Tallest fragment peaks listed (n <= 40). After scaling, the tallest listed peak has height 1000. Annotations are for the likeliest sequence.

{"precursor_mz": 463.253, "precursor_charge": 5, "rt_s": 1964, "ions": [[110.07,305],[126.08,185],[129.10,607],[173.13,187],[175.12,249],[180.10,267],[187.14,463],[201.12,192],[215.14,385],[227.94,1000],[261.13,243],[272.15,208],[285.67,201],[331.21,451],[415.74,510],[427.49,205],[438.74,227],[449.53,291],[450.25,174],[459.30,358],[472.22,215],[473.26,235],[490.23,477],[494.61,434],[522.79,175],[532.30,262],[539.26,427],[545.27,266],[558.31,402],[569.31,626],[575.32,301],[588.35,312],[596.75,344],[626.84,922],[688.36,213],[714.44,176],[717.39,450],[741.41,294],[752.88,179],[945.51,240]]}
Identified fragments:
y1 +R: 175.12
y3 +GV: 331.21
y4 +K: 459.30
y5 +E: 588.35
y6 +E: 717.39
y7++ +I: 415.74
y8 +D: 945.51
y8++: 473.26
y9++ +V: 522.79
y10++ +A: 558.31
y11++ +H: 626.84
y13++ +TK: 741.41
y13+++: 494.61
y14+++ +I: 532.30
y15+++ +E: 575.32
b2 +IM(+15.99): 261.13
b4 +QT: 490.23
y5-H2O++: 285.67
b4-H2O: 472.22
int(TV-CO): 173.13
int(IT-CO): 187.14
int(TV): 201.12
int(IT): 215.14
imm(H): 110.07
Best hit: IM(+15.99)QTVEITKHAVDIEEKGVR
P(correct): 99%
Molecular formula: C99H170N28O33S
Calculated mass: 2311.2206 Da
Share of listed intensity explained: 61%
Backbone bonds with an ion: 15 of 19
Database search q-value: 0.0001
Neutral mass: 2311.229 Da
Order not shown by the fragments: I1-M2, Q3-T4, T8-K9, G18-V19

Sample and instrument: Species listed for the study: Mus musculus and Heterocephalus glaber. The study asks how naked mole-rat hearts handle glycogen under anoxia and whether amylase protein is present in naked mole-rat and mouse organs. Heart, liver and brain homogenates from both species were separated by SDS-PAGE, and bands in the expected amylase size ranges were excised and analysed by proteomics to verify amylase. Conditions of this sample: extract: in-gel tryptic digest. Peptides were produced with trypsin as the protease. Fragmentation was carried out by HCD, with Orbitrap Exploris 480 as the instrument.